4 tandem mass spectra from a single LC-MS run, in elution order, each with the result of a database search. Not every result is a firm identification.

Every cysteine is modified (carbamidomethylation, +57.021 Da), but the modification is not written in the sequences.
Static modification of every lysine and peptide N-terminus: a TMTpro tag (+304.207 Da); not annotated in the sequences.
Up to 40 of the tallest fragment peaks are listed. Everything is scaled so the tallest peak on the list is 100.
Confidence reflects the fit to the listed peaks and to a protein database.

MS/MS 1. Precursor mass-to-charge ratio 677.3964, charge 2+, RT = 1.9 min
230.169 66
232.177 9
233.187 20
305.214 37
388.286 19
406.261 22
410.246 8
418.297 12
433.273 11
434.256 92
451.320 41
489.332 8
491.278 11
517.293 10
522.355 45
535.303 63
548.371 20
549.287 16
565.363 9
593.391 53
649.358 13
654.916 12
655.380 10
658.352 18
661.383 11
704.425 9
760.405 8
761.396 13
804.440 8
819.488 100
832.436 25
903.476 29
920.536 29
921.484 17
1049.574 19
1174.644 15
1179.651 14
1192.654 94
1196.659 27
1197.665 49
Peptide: no confident match
Observed mass: 1352.778 Da

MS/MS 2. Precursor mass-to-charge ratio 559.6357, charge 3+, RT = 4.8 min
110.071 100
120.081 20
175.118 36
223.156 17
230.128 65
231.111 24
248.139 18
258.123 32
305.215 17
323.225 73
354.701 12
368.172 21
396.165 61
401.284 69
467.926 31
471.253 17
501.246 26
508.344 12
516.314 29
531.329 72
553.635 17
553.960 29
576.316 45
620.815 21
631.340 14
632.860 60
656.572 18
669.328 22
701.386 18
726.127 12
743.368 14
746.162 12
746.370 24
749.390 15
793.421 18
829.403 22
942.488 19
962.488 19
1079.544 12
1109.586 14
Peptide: QFHLTDDDLLR [75%]
Observed mass: 1675.885 Da
Identified fragments: 110.071 (H immonium) | 120.081 (F immonium) | 175.118 (y1) | 305.215 (tag ion) | 401.284 (y3) | 516.314 (y4) | 553.635 (precursor-H2O^3) | 553.960 (precursor-NH3^3) | 631.340 (y5) | 746.370 (y6) | 829.403 (y7-H2O) | 942.488 (y8-H2O) | 1079.544 (y9-H2O)

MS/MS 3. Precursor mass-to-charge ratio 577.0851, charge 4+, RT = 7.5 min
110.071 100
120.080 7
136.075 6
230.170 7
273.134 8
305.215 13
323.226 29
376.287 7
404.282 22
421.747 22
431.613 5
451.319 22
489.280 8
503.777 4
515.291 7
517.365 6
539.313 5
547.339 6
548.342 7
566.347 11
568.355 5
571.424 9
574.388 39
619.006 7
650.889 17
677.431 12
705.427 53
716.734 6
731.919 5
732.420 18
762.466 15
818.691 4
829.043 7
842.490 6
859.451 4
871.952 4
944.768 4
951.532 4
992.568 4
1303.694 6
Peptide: unidentified
Observed mass: 2304.311 Da

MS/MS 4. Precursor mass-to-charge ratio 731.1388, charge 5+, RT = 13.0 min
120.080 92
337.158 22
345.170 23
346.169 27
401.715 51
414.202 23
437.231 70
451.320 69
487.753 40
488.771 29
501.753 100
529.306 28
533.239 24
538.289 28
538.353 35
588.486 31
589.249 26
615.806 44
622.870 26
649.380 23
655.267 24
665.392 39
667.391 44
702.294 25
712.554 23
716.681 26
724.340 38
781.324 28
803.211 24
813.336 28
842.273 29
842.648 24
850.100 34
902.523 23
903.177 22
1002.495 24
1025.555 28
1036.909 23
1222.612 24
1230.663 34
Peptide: no reliable match
Observed mass: 3650.658 Da

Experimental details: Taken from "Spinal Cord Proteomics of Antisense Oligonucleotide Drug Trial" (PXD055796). The biological material was derived from Homo sapiens. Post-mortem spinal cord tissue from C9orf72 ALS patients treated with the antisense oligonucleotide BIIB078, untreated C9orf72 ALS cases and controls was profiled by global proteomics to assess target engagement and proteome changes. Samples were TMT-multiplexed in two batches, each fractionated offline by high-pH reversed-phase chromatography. Conditions of this sample: run type: fraction series; material: spinal cord tissue; extract: high-pH reversed-phase peptide fraction; fraction: 54. The digest was prepared with trypsin. Instrument and fragmentation method: Orbitrap Astral, HCD.